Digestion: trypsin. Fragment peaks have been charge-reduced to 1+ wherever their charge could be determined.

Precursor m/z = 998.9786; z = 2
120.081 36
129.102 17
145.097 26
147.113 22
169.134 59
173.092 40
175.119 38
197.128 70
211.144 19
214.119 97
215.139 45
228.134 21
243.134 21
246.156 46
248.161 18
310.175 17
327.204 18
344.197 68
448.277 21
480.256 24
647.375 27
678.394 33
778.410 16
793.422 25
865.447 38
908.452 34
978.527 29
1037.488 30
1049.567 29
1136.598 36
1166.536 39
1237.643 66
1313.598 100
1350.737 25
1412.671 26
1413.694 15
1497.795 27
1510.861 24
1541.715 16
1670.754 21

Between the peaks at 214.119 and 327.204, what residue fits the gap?
They sit 113.085 apart, and that matches leucine or isoleucine (L/I) (residue mass 113.084).

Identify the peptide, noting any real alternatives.
VNIEEVFEEDDVVASFR
Confidence in the match: almost certain, 99%
Close rivals: none close

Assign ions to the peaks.
175.119: y(1)+ +R
480.256: y(4)+ +ASF
678.394: y(6)+ +VV
793.422: y(7)+ +D
908.452: y(8)+ +D
1037.488: y(9)+ +E
1166.536: y(10)+ +E
1313.598: y(11)+ +F
1412.671: y(12)+ +V
1541.715: y(13)+ +E
1670.754: y(14)+ +E
214.119: b(2)+ +VN
327.204: b(3)+ +I
310.175: b(3)-NH3+
215.139: internal-IE-CO
228.134: internal-NI
243.134: internal-IE
120.081: F immonium

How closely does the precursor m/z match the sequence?
The mass error is 0.0 ppm, as the calculated m/z is 998.9786.

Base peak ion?
At m/z 1313.598 the ion is y(11)+, which denotes the last 11 residues (FEEDDVVASFR), charge 1+.